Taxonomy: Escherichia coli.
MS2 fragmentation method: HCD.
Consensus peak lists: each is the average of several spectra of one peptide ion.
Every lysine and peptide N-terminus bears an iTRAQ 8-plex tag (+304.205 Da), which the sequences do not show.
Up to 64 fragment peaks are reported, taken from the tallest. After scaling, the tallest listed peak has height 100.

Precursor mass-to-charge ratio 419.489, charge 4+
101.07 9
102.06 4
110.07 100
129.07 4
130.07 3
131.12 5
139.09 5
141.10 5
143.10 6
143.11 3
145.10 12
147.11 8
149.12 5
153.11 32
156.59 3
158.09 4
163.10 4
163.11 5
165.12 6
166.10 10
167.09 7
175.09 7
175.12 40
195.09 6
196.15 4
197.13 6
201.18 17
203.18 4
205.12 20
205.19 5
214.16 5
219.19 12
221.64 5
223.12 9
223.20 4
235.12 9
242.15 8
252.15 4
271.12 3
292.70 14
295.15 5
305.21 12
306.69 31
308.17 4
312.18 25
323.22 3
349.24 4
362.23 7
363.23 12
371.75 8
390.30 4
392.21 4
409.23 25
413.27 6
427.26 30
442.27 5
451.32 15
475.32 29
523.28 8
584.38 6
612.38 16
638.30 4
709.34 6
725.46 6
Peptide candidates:
#1 IGHLQIADNPHR 99%
PTMs: only the fixed ones; Elemental formula: C66[13C]7H119N24[15N]O20; Theoretical neutral mass: 1673.9268 Da; Explained intensity: 63%; Cleavages seen: 10 of 11; Protein match: Hydroxypyruvate isomerase (hyi, P30147); Protein positions: 200-211; Residues the ladder does not order: I1-G2
Annotation: 110.07 = imm(H) | 175.12 = y1 | 306.69 = b3(2+) | 427.26 = b5(2+) | 475.32 = b2 | 409.23 = y3 | 312.18 = y2 | 205.12 = y3(2+) | 612.38 = b3 | 363.23 = b4(2+) | 305.21 = tag ion | 235.12 = int PH | 101.07 = imm(Q) | 242.15 = int LQ | 523.28 = y4 | 167.09 = int GH-CO | 195.09 = int GH | 709.34 = y6 | 725.46 = b4 | 584.38 = a3 | 214.16 = int LQ-CO | 295.15 = y2-NH3 | 158.09 = y1-NH3 | 392.21 = y3-NH3 | 308.17 = int GHL | 638.30 = y5 | 390.30 = a1 | 156.59 = y2(2+)